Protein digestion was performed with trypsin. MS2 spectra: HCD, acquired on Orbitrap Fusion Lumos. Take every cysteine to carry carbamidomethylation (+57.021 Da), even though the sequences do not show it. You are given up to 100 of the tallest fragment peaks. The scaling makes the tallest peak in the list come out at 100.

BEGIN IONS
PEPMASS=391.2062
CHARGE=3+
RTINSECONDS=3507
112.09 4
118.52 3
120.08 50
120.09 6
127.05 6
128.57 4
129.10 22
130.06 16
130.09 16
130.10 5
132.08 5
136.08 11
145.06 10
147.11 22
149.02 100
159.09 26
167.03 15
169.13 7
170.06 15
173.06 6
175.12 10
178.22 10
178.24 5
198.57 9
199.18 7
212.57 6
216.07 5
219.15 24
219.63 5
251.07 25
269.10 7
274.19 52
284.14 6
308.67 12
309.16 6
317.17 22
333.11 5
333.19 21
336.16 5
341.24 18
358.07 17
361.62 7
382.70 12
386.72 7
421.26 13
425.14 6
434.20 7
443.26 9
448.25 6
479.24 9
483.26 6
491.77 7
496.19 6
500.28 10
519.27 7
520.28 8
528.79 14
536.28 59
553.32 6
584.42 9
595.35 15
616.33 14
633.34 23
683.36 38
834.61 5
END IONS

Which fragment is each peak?
y1 +K 147.11 | y2 +W 333.19 | y3 +W 519.27 | y4 +P 616.33 | y4(2+) 308.67 | y5(2+) +R 386.72 | y6(2+) +L 443.26 | y7(2+) +N 500.28 | y8(2+) +G 528.79 | b2 +DG 173.06 | y1-18 129.10 | y1-17 130.09 | y7-17(2+) 491.77 | y8-17(2+) 520.28 | a2 145.06 | imm(R-17) 112.09 | imm(W) 159.09

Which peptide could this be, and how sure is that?
* DGNLRPWWK (0.99)

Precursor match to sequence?
From the calculated m/z, 391.2051, an error of +2.8 ppm follows.

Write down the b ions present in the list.
b2.

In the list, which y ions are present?
y1, y2, y3, y4, y5, y6, y7 and y8.